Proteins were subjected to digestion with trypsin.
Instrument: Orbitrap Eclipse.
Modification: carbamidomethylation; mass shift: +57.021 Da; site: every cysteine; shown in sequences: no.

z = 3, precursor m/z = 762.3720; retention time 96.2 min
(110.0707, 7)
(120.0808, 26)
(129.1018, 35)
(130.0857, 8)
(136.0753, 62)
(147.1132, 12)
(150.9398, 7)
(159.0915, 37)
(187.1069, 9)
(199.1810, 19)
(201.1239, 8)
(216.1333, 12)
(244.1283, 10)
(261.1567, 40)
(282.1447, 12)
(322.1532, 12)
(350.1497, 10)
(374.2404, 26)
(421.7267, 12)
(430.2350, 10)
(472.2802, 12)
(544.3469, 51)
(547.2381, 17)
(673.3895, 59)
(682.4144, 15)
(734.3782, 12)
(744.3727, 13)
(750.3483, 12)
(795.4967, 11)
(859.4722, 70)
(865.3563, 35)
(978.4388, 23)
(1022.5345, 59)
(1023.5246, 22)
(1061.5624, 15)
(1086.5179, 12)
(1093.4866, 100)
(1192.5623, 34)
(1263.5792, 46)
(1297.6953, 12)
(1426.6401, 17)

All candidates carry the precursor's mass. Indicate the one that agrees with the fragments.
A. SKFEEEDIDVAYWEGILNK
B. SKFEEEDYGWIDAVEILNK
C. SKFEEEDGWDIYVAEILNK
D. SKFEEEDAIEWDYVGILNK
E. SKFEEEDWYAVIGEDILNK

SKFEEEDIDVAYWEGILNK, candidate A. Totals of matched b and y ions: 14 for A, 5 for B, 5 for C, 6 for D and 5 for E.

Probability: 99%
Labelled peaks:
y1: 147.1132
y2: 261.1567
y3: 374.2404
y5: 544.3469
y6: 673.3895
y7: 859.4722
y7²⁺: 430.2350
y8: 1022.5345
b2: 216.1333
b7: 865.3563
b8: 978.4388
b9²⁺: 547.2381
b11: 1263.5792
b12: 1426.6401
y1-H2O: 129.1018
y1-NH3: 130.0857
y2-NH3: 244.1283
y7-NH3²⁺: 421.7267
YW-CO internal: 322.1532
YW internal: 350.1497
immonium F: 120.0808
immonium Y: 136.0753
immonium W: 159.0915